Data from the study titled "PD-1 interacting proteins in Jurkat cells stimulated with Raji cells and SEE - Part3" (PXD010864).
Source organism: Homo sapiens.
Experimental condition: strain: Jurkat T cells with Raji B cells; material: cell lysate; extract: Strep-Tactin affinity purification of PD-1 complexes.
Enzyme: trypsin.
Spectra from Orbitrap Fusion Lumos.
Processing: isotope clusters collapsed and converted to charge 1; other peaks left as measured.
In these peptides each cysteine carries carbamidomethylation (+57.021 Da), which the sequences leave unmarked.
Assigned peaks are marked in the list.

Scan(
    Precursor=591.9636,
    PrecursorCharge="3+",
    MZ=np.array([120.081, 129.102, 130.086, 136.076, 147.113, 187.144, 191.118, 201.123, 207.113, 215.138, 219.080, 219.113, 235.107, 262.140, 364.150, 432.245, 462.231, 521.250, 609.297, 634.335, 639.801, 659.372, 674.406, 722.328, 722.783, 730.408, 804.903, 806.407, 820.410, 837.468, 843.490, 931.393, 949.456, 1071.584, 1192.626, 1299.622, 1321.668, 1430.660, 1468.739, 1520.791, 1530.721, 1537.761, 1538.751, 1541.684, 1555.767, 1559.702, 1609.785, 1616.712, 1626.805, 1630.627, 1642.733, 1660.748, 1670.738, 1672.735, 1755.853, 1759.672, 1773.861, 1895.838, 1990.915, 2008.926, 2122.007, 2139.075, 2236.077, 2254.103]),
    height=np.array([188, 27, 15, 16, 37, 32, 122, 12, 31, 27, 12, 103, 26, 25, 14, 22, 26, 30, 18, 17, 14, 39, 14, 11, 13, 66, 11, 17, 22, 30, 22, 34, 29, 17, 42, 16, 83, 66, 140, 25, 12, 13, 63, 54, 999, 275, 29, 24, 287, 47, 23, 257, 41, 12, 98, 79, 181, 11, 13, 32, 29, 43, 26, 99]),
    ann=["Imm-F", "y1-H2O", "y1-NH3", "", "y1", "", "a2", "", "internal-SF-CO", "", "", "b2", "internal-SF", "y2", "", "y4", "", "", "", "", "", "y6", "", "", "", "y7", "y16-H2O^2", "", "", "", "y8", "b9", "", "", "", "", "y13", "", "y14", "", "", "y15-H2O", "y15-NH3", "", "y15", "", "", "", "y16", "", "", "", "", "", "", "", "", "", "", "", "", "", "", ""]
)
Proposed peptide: FASFEAQGALANIAVDK with a sodium ion in place of a proton (+21.982 Da) (unlocalised)
Certainty: 90%
Taxon: Homo sapiens